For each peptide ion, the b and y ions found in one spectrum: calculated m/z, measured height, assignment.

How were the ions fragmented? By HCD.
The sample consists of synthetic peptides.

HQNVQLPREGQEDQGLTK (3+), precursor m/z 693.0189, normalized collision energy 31
147.113	999	y1
248.160	559	y2
266.125	497	b2
331.179	679	y6^2
361.245	31	y3
380.168	45	b3
418.266	244	y4
479.236	303	b4
488.241	39	y9^2
546.325	414	y5
580.302	130	b10^2
679.339	122	y12^2
720.379	99	b6
735.881	295	y13^2
766.366	34	b13^2
799.910	160	y14^2
858.906	379	b15^2
906.466	879	y16^2
915.448	277	b16^2
918.453	140	y8
970.495	746	y17^2
975.474	35	y9
1102.575	114	b9
1104.517	106	y10
1287.655	32	b11
1357.671	50	y12
1470.755	71	y13

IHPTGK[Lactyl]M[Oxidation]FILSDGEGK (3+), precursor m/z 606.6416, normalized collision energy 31
147.113	111	y1
204.134	266	y2
251.150	544	b2
333.177	35	y3
353.174	24	y7^2
353.698	233	b6^2
390.198	386	y4
427.215	538	b7^2
449.251	48	b4
500.750	134	b8^2
505.225	134	y5
506.272	122	b5
556.768	18	y10^2
557.292	36	b9^2
592.257	510	y6
705.341	999	y7
784.387	60	y14^2
818.425	225	y8
853.424	213	b7
965.494	182	y9
1000.492	257	b8
1112.529	21	y10
1113.576	60	b9
1369.667	27	y12
1470.714	6	y13

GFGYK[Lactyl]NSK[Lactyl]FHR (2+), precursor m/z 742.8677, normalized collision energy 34
175.119	372	y1
205.097	202	b2
262.119	271	b3
312.178	259	y2
373.701	8	y5^2
425.182	36	b4
430.722	12	y6^2
459.246	264	y3
513.748	12	b8^2
530.780	184	y7^2
612.312	137	y8^2
625.298	27	b5
640.823	220	y9^2
659.362	157	y4
714.357	46	y10^2
746.394	428	y5
826.373	38	b7
860.437	999	y6
1026.489	20	b8
1060.553	726	y7
1223.617	131	y8
1280.638	368	y9
1310.616	29	b10

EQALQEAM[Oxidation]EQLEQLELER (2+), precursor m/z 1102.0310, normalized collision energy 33
175.119	999	y1
258.108	472	b2
304.162	156	y2
329.146	594	b3
417.246	359	y3
546.288	605	y4
659.372	237	y5
787.431	317	y6
916.473	511	y7
1029.557	478	y8
1157.616	422	y9
1286.659	440	y10
1504.731	349	y12
1633.774	373	y13
1761.832	174	y14

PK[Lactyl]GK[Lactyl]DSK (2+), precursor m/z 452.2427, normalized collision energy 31
147.113	261	y1
234.145	999	y2
298.176	313	b2
335.674	17	b5^2
349.172	87	y3
355.198	76	b3
379.190	13	b6^2
403.716	39	y6^2
549.288	23	y4
555.314	92	b4
606.309	413	y5
670.341	591	b5
757.373	32	b6
806.425	338	y6

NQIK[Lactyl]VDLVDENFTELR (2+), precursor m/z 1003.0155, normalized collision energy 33
175.119	822	y1
243.109	999	b2
288.203	387	y2
356.193	378	b3
908.447	227	y7
1023.474	457	y8
1122.543	200	y9
1235.627	452	y10
1350.654	582	y11
1449.722	448	y12